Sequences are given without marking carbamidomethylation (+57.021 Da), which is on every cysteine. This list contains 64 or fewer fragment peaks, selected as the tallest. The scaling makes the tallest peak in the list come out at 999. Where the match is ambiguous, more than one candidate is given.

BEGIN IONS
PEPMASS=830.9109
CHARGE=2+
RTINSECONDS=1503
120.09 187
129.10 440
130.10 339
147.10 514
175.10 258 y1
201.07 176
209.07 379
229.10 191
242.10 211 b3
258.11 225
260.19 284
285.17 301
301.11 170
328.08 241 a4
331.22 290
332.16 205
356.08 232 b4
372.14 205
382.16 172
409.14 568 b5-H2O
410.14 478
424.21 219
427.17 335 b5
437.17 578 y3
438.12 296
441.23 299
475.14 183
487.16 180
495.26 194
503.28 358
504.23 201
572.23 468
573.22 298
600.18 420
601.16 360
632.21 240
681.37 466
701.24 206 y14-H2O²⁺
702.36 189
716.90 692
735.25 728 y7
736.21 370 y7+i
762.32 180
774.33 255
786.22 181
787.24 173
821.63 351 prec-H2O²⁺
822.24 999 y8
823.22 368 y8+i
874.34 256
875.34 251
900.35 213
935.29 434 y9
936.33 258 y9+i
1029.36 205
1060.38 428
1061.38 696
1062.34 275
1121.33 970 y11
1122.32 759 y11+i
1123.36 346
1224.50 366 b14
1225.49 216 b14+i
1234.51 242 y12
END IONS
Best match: AAVNALGELSPGGSMMR (prob. 99%)
Elemental formula: C68H117N21O23S2
Precursor mass error: -0.0 ppm
Matched intensity: 40%
Bonds covered: 9 of 16
Organism: Drosophila melanogaster
Observed mass: 1659.807 Da
Order taken from the database: A1-V3, G7-E8, P11-S14

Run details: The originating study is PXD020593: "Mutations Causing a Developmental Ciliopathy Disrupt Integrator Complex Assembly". The study covers Drosophila melanogaster and Homo sapiens. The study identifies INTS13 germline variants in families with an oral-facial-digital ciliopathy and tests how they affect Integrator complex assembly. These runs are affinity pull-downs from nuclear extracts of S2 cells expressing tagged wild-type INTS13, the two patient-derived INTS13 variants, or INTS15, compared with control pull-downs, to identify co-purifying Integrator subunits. Sample details: strain: S2. The proteins were cleaved with trypsin. Source instrument: Orbitrap Fusion. Fragment m/z values are accurate only to about 0.5.